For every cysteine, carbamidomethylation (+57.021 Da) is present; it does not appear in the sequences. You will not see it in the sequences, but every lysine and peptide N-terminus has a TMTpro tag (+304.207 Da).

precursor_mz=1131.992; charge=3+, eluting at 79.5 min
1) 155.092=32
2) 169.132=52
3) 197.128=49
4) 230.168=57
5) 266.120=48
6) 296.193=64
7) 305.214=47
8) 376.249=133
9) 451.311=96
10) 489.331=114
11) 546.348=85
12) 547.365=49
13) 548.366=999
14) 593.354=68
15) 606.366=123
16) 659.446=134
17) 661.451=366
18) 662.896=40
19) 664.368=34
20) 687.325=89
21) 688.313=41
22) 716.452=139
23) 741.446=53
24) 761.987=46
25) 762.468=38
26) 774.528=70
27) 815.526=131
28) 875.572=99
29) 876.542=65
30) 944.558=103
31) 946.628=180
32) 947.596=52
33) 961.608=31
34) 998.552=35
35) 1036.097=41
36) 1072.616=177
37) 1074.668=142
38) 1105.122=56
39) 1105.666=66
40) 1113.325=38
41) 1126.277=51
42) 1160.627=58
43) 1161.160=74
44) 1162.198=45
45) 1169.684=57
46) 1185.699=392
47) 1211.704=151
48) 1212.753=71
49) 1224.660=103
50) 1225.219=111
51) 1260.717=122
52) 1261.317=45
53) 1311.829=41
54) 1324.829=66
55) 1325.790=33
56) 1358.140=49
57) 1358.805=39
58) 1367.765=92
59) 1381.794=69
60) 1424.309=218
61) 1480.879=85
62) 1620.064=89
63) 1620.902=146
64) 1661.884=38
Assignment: ALGLGVEQLPVVFEDVVLHQATILPK
Estimated probability: 0.99
Chemical formula: C146[13C]14H263N33[15N]4O42; Theoretical neutral mass: 3392.9932 Da; Share of listed intensity explained: 67%; Cleavages seen: 21 of 25; Source protein: Fatty acid synthase (FASN, P49327); Position in protein: 902-927; Protein's organism: Homo sapiens; Order not fixed by the main ion series: P10-V11, F13-D15
Explained peaks: 266.120 HQ internal, 296.193 PVV internal, 376.249 b1, 451.311 y1, 489.331 b2, 546.348 b3, 548.366 y2, 606.366 y8++, 659.446 b4, 661.451 y3, 662.896 y9++, 687.325 PVVFED internal, 716.452 b5, 761.987 y11++, 774.528 y4, 815.526 b6, 875.572 y5, 944.558 b7, 946.628 y6, 998.552 y15-NH3++, 1072.616 b8, 1074.668 y7, 1105.122 y17++, 1160.627 b19++, 1185.699 b9, 1211.704 y8, 1224.660 b20++, 1324.829 y9, 1381.794 b11, 1480.879 b12

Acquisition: The study's record names Homo sapiens and Bos taurus. Proteolysis: trypsin. Recorded with HCD fragmentation (instrument: Orbitrap Ascend).